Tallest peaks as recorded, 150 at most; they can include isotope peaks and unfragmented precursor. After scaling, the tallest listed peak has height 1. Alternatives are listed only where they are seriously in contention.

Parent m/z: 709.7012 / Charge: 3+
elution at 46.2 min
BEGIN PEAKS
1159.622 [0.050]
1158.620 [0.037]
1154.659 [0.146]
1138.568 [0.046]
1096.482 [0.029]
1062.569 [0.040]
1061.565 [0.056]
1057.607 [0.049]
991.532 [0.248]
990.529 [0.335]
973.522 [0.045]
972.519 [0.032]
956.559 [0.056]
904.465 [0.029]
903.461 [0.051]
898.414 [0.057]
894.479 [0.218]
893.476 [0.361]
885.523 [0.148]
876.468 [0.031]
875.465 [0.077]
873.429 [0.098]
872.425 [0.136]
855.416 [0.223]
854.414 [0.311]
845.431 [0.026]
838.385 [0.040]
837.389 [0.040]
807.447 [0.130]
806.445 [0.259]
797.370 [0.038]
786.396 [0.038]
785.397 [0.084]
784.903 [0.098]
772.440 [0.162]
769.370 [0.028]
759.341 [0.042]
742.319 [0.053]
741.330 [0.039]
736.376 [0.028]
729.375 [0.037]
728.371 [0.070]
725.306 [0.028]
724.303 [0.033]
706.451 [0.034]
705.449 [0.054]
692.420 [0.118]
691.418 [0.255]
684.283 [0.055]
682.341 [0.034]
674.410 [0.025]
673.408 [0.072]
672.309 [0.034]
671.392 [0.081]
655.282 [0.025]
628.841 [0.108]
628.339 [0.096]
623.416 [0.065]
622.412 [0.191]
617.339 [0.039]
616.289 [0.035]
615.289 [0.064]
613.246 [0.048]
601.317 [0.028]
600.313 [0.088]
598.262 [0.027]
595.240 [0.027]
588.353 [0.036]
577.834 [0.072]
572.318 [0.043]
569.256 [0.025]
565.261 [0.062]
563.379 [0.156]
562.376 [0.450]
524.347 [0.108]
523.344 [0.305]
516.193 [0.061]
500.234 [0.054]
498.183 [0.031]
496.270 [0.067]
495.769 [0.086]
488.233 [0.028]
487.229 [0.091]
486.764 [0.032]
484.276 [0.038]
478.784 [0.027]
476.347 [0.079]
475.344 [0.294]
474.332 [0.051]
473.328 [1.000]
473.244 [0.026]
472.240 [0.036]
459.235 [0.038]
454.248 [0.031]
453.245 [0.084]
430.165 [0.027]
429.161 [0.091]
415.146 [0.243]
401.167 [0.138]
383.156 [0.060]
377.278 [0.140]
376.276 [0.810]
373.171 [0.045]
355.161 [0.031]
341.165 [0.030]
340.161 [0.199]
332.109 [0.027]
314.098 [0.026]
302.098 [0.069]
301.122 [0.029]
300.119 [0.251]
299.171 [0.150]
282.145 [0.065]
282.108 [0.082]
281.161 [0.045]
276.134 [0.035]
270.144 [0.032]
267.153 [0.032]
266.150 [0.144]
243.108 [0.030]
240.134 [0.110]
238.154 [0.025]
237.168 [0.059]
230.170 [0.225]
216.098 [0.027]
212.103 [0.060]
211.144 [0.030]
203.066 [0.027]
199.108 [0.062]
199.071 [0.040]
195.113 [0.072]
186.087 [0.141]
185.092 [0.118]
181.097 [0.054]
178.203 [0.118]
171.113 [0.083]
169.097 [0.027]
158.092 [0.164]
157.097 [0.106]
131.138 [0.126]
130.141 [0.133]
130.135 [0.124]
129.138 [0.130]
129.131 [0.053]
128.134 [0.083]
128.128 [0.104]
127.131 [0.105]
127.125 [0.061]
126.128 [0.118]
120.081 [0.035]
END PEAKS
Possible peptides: {"IPNQFQGSPPAPSDESVK(+229.16)": "99%"}
Mass error: -1.4 ppm; From protein: Heme-binding protein 1 (Hebp1, Q9R257); Organism: Mus musculus; Order not shown by the fragments: I1-P2, N3-Q4, G7-S8
Interpreted peaks: 120.081 (immonium F); 126.128 (reporter ion); 127.125 (reporter ion); 127.131 (reporter ion); 128.128 (reporter ion); 128.134 (reporter ion); 129.131 (reporter ion); 129.138 (reporter ion); 130.135 (reporter ion); 130.141 (reporter ion); 131.138 (reporter ion); 211.144 (b2); 230.170 (whole tag); 266.150 (internal-PPA); 267.153 (internal-PPA iso1); 282.108 (internal-PSD-H2O); 282.145 (internal-SPP); 300.119 (internal-PSD); 301.122 (internal-PSD iso1); 314.098 (internal-SDE-H2O); 332.109 (internal-SDE); 340.161 (internal-PNQ); 341.165 (internal-PNQ iso1); 376.276 (y1); 377.278 (y1 iso1); 429.161 (internal-PSDE); 430.165 (internal-PSDE iso1); 453.245 (b4); 454.248 (b4 iso1); 475.344 (y2); 476.347 (y2 iso1); 486.764 (y7-H2O 2+); 487.229 (internal-PNQF); 488.233 (internal-PNQF iso1); 495.769 (y7 2+); 496.270 (y7 2+ iso1); 516.193 (internal-PSDES); 562.376 (y3); 563.379 (y3 iso1); 565.261 (internal-PPAPSD); 572.318 (a5); 600.313 (b5); 601.317 (b5 iso1); 615.289 (internal-PNQFQ); 616.289 (internal-PNQFQ iso1); 628.339 (y10 2+); 628.841 (y10 2+ iso1); 672.309 (internal-PNQFQG); 673.408 (y4-H2O); 674.410 (y4-H2O iso1); 691.418 (y4); 692.420 (y4 iso1); 728.371 (b6); 729.375 (b6 iso1); 806.445 (y5); 807.447 (y5 iso1); 854.414 (b8-H2O); 855.416 (b8-H2O iso1); 872.425 (b8); 873.429 (b8 iso1); 875.465 (y6-H2O); 876.468 (y6-H2O iso1); 893.476 (y6); 894.479 (y6 iso1); 972.519 (y7-H2O); 990.529 (y7); 991.532 (y7 iso1); 1061.565 (y8); 1062.569 (y8 iso1); 1158.620 (y9); 1159.622 (y9 iso1)

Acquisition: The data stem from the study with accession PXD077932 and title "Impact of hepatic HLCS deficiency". This sample is of Mus musculus origin. Recorded for this sample: run type: fraction series; material: liver; genotype: Hlcs floxed; time: 24 h fasted; tmt mix: eGFP-injected control and iCre-injected Hlcs liver knockout; fraction: 24. Enzyme: trypsin. Instrument: Orbitrap Fusion Lumos, HCD.